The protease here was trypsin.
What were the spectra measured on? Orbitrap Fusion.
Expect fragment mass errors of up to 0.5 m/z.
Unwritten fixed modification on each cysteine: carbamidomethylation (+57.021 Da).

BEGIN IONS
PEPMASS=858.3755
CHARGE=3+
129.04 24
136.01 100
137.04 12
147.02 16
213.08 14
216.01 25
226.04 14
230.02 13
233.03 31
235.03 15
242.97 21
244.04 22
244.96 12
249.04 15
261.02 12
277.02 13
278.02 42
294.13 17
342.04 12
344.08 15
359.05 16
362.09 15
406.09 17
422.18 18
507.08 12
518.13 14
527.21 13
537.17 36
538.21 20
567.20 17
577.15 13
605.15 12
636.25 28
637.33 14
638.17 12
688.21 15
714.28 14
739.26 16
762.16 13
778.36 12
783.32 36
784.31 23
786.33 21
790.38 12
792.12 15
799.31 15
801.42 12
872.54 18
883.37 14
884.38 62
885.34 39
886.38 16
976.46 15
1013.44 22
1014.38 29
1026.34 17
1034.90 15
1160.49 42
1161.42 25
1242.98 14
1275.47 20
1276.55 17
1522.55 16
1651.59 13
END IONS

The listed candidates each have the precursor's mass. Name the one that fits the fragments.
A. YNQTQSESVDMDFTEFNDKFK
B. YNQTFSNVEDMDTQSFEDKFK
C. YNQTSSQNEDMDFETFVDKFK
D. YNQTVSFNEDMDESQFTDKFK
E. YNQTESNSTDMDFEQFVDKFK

Option C. A count of matched b and y ions gives 7 for A, 8 for B, 15 for C, 9 for D and 9 for E.

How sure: high
Matched peaks:
129.04 y1-18
136.01 immonium Y
147.02 y1
261.02 b2-17
277.02 y2-17
278.02 b2
294.13 y2
406.09 b3
422.18 y3
507.08 b4
537.17 y4
577.15 b5-17
636.25 y5
637.33 y5 isotope
783.32 y6
784.31 y6 isotope
792.12 b7-17
883.37 y14^2
884.38 y7
885.34 y7 isotope
1013.44 y8
1160.49 y9
1161.42 y9 isotope
1275.47 y10
1276.55 y10 isotope